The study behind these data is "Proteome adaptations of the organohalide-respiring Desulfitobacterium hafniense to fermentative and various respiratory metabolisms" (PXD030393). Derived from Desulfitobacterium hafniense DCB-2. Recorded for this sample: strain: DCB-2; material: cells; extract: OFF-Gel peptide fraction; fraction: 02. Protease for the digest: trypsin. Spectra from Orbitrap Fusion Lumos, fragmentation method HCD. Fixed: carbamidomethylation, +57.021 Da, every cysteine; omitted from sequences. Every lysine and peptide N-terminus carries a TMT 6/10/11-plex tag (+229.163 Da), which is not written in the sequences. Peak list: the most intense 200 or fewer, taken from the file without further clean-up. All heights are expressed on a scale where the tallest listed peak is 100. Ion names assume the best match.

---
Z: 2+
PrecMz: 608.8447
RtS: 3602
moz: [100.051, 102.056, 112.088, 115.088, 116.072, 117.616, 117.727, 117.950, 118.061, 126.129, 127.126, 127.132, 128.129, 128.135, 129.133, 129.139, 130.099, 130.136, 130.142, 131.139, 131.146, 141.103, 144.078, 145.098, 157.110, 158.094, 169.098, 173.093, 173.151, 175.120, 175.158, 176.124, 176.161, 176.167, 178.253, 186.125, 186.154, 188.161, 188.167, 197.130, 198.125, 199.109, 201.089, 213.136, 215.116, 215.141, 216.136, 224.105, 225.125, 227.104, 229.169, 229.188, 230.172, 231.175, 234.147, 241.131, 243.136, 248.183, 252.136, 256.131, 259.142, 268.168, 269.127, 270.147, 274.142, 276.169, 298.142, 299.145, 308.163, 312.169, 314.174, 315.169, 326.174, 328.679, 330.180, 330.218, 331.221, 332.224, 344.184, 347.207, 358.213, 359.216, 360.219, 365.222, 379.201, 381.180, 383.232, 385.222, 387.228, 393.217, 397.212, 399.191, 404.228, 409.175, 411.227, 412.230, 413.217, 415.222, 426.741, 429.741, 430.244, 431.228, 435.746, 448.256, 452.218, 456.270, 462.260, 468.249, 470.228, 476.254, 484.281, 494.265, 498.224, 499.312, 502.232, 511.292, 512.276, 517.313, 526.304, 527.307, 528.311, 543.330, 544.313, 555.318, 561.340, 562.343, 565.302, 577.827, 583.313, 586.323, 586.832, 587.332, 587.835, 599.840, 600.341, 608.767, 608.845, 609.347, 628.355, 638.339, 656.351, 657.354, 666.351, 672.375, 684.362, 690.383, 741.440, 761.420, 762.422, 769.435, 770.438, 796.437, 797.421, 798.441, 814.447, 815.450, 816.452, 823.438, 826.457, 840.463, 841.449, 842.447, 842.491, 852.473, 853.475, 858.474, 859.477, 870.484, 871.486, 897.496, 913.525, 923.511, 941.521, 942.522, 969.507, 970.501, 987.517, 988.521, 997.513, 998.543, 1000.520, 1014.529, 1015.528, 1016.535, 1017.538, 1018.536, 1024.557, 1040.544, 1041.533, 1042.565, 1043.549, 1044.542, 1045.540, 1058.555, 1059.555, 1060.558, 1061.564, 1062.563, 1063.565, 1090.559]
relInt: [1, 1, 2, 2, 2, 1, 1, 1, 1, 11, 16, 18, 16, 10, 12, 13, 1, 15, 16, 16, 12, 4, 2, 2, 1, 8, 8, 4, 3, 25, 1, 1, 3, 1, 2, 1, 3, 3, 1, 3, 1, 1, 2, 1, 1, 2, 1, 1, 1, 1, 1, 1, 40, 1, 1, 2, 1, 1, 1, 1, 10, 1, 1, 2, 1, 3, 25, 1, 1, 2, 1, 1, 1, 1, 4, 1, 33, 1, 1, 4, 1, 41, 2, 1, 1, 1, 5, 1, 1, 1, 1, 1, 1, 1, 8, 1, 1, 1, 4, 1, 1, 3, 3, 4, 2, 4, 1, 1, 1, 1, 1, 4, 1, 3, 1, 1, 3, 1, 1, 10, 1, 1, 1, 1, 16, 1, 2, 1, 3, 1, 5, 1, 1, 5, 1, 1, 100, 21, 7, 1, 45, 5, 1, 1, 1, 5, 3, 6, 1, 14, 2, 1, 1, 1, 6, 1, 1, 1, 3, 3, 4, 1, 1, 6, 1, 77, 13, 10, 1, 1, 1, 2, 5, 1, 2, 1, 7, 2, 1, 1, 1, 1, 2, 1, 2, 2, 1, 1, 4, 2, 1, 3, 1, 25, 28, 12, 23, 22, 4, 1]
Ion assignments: y1 +R = 175.120, y2 +T = 276.169, y3 +A = 347.207, y4 +T = 448.256, y5 +I = 561.340, y6 +E = 690.383, y7 +A = 761.420, y8 +P = 858.474, y8^2+ = 429.741, b1 +E = 359.216, b2 +P = 456.270, b3 +A = 527.307, b4 +E = 656.351, b5 +I = 769.435, b6 +T = 870.484, b7 +A = 941.521, b8 +T = 1042.565, y1-H2O = 157.110, y1-NH3 = 158.094, y2-NH3 = 259.142, y3-NH3 = 330.180, y4-H2O = 430.244, y4-NH3 = 431.228, y5-H2O = 543.330, y5-NH3 = 544.313, y6-H2O = 672.375, y8-H2O = 840.463, y8-NH3 = 841.449, b4-H2O = 638.339, b6-H2O = 852.473, b7-H2O = 923.511, b8-H2O = 1024.557, a1 = 331.221, a3 = 499.312, a4 = 628.355, a5 = 741.440, a6 = 842.491, a7 = 913.525, precursor-H2O^2+ = 599.840, precursor^2+ = 608.845, PA-CO internal = 141.103, TA-CO internal = 145.098, PA internal = 169.098, TA internal = 173.093, IT-H2O internal = 197.130, AE internal = 201.089, IT internal = 215.141, EI-H2O internal = 225.125, EI internal = 243.136, TAT-H2O internal = 256.131, TAT internal = 274.142, PAE internal = 298.142, AEI internal = 314.174, EIT-H2O internal = 326.174, EIT internal = 344.184, ITAT internal = 387.228, PAEI internal = 411.227, AEIT internal = 415.222, PAEIT internal = 512.276, PAEITA internal = 583.313, imm(E) = 102.056, imm(R-NH3) = 112.088, intact tag = 230.172, reporter ion = 126.129, reporter ion = 127.126, reporter ion = 127.132, reporter ion = 128.129, reporter ion = 128.135, reporter ion = 129.133, reporter ion = 129.139, reporter ion = 130.136, reporter ion = 130.142, reporter ion = 131.139, reporter ion = 131.146, y1 iso1 = 176.124, intact tag iso1 = 231.175, PAE internal iso1 = 299.145, a1 iso1 = 332.224, b1 iso1 = 360.219, PAEI internal iso1 = 412.230, b3 iso1 = 528.311, y5 iso1 = 562.343, precursor-H2O^2+ iso1 = 600.341, precursor^2+ iso1 = 609.347, b4 iso1 = 657.354, y7 iso1 = 762.422, b5 iso1 = 770.438, y8-NH3 iso1 = 842.447, b6-H2O iso1 = 853.475, y8 iso1 = 859.477, b6 iso1 = 871.486, b7 iso1 = 942.522
Ranking:
1. EPAEITATR (prob. 99%)
Mods: only the fixed ones
Molecular formula: C49[13C]4H90N13[15N]O18
Calculated monoisotopic mass: 1215.6662 Da
Cleavages seen: 8 of 8
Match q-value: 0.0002
Residues whose order the peaks leave open: none